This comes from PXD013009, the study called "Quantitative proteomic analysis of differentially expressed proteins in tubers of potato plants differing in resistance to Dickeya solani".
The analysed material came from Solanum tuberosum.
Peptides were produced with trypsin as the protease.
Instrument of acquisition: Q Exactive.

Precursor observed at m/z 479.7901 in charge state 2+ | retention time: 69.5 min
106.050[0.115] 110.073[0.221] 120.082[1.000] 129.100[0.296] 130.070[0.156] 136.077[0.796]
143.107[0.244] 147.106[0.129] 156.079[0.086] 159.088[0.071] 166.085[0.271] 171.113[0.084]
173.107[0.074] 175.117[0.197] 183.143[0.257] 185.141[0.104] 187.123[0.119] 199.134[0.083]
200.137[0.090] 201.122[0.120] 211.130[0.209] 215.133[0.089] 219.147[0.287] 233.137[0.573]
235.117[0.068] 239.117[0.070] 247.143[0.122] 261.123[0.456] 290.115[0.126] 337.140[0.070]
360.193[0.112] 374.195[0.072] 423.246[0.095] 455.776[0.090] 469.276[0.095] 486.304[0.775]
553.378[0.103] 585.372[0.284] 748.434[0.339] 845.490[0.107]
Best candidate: LPYVPLTR - 99%
Chemical formula: C46H75N11O11
Mass error: +0.9 ppm
Cleavages seen: 5 of 7
Measured neutral mass: 957.566 Da
Order taken from the database: P5-T7
What each peak is: 175.117 y1, 486.304 y4, 585.372 y5, 748.434 y6, 845.490 y7, 423.246 y7 2+, 469.276 y4-NH3, 360.193 int(PYV), 136.077 imm. Y